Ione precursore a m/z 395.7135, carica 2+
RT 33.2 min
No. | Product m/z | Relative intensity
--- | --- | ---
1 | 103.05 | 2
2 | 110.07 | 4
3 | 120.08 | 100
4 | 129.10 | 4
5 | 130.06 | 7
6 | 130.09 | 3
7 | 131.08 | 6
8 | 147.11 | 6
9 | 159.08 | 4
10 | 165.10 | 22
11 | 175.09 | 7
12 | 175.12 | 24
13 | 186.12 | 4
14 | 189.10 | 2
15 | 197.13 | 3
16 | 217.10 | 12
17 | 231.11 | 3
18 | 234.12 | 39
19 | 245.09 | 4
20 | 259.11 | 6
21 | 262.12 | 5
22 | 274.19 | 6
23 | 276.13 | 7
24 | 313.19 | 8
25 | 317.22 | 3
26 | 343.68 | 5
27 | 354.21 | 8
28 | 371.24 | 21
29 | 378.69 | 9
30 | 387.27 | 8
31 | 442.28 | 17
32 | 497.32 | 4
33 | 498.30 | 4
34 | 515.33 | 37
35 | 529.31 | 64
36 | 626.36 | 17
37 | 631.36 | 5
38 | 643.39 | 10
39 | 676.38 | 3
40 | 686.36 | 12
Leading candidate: NFSAPVR - 0.99
Molecular formula: C35H55N11O10
Monoisotopic mass: 789.4133 Da
Explained intensity: 59%
Observed mass: 789.412 Da
Peak labels: 175.12: y(1), 274.19: y(2), 371.24: y(3), 442.28: y(4), 529.31: y(5), 676.38: y(6), 262.12: b(2), 354.21: y(3)-NH3, 245.09: b(2)-NH3, 234.12: a(2), 131.08: int. SA-CO, 159.08: int. SA, 197.13: int. PV, 120.08: F immonium

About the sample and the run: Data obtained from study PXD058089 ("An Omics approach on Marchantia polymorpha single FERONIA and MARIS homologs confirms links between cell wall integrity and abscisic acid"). Taxonomy: Marchantia polymorpha. Sample details: run type: fraction series; material: thallus with rhizoids; pooled conditions: Tak-1, Tak-2, Mpfer-1, Mpmri-1; extract: strong cation exchange fractionation; fraction: SCX fraction 8. The protease here was trypsin. Peptides were fragmented with HCD and the spectra were recorded on Q Exactive Plus.